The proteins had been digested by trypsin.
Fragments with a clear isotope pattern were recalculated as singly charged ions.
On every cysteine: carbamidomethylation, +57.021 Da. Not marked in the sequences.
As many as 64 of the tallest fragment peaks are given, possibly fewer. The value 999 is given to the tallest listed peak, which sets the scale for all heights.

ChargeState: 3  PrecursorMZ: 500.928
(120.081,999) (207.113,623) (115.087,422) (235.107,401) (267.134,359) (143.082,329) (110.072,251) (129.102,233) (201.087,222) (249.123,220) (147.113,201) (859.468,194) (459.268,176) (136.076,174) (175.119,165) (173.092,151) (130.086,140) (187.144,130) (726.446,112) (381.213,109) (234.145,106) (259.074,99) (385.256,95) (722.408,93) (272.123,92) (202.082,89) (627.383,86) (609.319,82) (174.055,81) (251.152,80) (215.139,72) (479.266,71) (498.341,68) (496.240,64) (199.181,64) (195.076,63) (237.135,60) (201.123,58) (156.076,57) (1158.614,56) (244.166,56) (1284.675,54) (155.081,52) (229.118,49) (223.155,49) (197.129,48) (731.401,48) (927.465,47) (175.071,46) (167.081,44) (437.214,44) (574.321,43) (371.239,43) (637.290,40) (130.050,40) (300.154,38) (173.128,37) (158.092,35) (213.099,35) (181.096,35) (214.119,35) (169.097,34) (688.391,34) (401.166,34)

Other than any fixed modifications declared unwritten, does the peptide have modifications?
No.

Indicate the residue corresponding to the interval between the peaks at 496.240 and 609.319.
The peaks are 113.079 apart, matching leucine or isoleucine (L/I) with residue mass 113.084.

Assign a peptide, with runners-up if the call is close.
AAAEAEVHIIDFSK
Match probability: 0.99
Alternative assignments: none close

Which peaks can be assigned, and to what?
110.072 (immonium H), 115.087 (a2), 120.081 (immonium F), 129.102 (y1-18), 130.086 (y1-17), 143.082 (b2), 147.113 (y1), 214.119 (b3), 234.145 (y2), 272.123 (int AAE), 300.154 (int AEV), 381.213 (y3), 401.166 (int AEAE), 437.214 (int AEVH), 496.240 (y4), 609.319 (y5), 722.408 (y6), 859.468 (y7), 1158.614 (y10)

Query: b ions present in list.
b2 and b3.

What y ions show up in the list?
y1, y2, y3, y4, y5, y6, y7 and y10.

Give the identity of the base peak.
The peak at m/z 120.081 is the ion immonium F, which here means the immonium ion of phenylalanine.